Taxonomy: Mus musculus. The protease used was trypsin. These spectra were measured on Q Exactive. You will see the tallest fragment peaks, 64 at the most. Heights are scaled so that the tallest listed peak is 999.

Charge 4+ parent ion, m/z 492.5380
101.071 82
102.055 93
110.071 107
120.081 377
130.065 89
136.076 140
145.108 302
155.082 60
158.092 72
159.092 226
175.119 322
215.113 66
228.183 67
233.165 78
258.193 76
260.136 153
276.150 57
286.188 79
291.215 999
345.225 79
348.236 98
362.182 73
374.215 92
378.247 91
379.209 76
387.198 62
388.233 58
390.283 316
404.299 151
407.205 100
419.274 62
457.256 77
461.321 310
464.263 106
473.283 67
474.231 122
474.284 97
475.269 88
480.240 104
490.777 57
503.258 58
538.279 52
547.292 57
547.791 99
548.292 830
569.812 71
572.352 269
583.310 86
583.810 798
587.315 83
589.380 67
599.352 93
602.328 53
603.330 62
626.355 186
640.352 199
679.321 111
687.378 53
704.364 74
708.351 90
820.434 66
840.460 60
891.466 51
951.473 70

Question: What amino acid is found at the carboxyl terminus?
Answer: K (lysine).

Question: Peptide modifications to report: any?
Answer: Yes, the peptide has an iTRAQ 4-plex tag on the N-terminus, an iTRAQ 4-plex tag on K6 and an iTRAQ 4-plex tag on K14.

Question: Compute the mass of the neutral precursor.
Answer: 1966.123 Da = 4 × (m/z − 1.00728).

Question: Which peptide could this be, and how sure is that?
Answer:
  [iTRAQ4plex]-MFGIDK[iTRAQ4plex]DAIVQAVK[iTRAQ4plex]: high

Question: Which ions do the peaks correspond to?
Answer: 291.215 y1; 548.292 b7²⁺; 583.810 b8²⁺; 120.081 imm. F; 390.283 y2; 461.321 y3; 145.108 cleaved tag; 572.352 y4-NH3; 640.352 b9²⁺; 480.240 b3; 708.351 b5; 101.071 imm. Q; 589.380 y4; 503.258 int DK[iTRAQ4plex]D; 388.233 int DK[iTRAQ4plex]; 490.777 b6²⁺; 276.150 b1

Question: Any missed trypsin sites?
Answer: 1 left uncut: after K6.

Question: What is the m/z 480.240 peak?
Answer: Ion b3 is the peak at m/z 480.240: the first 3 residues (MFG), charge 1+.